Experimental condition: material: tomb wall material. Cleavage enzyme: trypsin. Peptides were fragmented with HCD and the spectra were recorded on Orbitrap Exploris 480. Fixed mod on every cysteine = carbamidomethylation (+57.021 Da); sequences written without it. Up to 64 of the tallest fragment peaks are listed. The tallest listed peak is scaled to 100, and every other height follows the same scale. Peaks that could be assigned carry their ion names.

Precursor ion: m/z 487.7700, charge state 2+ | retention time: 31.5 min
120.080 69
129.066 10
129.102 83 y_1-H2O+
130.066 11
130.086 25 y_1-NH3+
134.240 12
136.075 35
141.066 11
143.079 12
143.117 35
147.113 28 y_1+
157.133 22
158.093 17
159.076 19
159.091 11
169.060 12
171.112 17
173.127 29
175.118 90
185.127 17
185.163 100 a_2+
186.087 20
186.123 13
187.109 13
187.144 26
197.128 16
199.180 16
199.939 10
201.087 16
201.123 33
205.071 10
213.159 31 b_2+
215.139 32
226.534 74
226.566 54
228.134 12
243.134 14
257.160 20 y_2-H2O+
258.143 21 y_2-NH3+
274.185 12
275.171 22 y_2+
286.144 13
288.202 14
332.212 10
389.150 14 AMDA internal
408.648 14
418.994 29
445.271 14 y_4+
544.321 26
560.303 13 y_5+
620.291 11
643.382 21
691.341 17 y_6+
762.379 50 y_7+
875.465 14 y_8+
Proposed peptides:
1. VLAMDAVQK: high, 99%
PTMs: none | Mass error: -1.2 ppm | Bonds covered: 7 of 8 | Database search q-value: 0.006